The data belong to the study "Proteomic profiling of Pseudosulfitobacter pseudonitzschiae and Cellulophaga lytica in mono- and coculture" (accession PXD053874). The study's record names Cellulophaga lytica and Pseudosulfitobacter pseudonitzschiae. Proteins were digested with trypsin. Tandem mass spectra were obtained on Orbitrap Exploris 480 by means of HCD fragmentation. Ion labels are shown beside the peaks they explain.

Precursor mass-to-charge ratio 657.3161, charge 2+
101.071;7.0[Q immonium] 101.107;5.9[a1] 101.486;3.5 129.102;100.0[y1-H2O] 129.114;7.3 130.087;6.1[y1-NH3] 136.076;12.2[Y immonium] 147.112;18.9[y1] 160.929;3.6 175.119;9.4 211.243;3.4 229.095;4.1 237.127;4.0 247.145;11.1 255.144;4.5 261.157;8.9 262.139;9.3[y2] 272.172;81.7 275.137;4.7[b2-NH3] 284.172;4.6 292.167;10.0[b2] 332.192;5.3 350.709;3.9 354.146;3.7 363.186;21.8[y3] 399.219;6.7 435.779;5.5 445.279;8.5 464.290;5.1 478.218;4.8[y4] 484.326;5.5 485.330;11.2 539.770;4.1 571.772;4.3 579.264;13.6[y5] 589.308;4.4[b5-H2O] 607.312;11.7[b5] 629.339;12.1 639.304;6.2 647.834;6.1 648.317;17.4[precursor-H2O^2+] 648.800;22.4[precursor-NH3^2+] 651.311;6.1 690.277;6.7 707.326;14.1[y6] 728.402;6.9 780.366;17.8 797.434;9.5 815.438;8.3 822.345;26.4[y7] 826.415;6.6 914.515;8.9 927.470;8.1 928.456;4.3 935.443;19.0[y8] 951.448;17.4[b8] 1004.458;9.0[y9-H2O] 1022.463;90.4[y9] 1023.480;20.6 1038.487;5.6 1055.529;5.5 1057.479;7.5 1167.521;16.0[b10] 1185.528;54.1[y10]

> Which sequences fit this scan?
KYSLDQTDTDK (confidence 99%)

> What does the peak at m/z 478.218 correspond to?
The peak at m/z 478.218 is y4: the last 4 residues (DTDK), charge 1+.

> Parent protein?
Outer membrane assembly lipoprotein YfiO (Celly_3293, F0RF93, Cellulophaga lytica), residues 119 to 129.

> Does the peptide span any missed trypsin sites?
The sequence shows 1: after K1.

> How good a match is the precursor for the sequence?
The computed m/z is 657.3146; the error is therefore +2.3 ppm.